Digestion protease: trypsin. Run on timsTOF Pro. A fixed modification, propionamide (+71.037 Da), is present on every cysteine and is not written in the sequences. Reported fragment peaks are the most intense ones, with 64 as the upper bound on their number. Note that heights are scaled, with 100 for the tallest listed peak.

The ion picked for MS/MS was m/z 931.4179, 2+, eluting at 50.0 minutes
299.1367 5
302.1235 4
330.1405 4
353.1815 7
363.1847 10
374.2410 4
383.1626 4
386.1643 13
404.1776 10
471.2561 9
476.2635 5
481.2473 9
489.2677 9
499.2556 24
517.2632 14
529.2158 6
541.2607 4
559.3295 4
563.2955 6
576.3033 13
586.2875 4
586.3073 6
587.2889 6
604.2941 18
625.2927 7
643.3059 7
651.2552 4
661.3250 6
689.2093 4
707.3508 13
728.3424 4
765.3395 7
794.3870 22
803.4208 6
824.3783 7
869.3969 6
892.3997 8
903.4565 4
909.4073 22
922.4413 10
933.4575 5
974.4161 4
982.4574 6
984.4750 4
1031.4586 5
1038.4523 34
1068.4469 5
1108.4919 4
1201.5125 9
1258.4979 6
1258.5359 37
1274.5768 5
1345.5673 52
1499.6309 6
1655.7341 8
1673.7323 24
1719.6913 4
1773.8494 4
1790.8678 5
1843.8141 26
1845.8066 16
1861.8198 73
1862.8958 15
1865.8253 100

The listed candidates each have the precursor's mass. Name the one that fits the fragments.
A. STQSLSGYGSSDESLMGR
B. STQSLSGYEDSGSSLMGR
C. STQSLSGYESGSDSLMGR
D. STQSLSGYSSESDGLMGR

The answer is B.

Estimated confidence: high, 99%
Ions assigned:
mz,ion
299.14,b3-H2O
363.18,y3
386.16,b4-H2O
404.18,b4
476.26,y4
489.27,a5
499.26,b5-H2O
517.26,b5
563.30,y5
586.29,b6-H2O
604.29,b6
643.31,b7-H2O
707.35,y7
794.39,y8
824.38,b8
909.41,y9
1038.45,y10
1068.45,b10
1201.51,y11
1258.54,y12
1345.57,y13
1499.63,b15
1655.73,y16-H2O
1673.73,y16
1861.82,parent